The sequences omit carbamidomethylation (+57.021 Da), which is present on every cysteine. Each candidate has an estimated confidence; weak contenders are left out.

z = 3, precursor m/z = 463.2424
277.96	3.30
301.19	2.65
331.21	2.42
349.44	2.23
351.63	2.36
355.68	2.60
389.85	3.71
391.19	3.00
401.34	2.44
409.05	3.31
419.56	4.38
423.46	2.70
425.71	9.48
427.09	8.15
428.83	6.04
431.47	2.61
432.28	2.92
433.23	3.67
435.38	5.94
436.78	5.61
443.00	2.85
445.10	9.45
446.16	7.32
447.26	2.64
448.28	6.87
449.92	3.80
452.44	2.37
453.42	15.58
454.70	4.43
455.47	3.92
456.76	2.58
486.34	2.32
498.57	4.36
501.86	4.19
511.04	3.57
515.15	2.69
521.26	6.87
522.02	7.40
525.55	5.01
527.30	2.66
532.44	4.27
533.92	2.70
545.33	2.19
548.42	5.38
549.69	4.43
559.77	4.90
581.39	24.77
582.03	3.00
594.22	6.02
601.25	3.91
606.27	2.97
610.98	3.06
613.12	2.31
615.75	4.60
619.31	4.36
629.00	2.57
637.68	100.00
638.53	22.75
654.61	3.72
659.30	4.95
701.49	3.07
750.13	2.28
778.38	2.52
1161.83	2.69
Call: no peptide assigned
Observed mass: 1386.705 Da

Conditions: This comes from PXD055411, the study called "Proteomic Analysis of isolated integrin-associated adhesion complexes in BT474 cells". The sample was prepared from Homo sapiens. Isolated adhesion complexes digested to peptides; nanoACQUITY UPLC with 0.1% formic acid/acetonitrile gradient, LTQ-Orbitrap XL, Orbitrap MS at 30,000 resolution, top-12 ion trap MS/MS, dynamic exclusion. Experimental condition: strain: BT474; material: isolated integrin-associated adhesion complexes. Fragment tolerance: 0.5 m/z.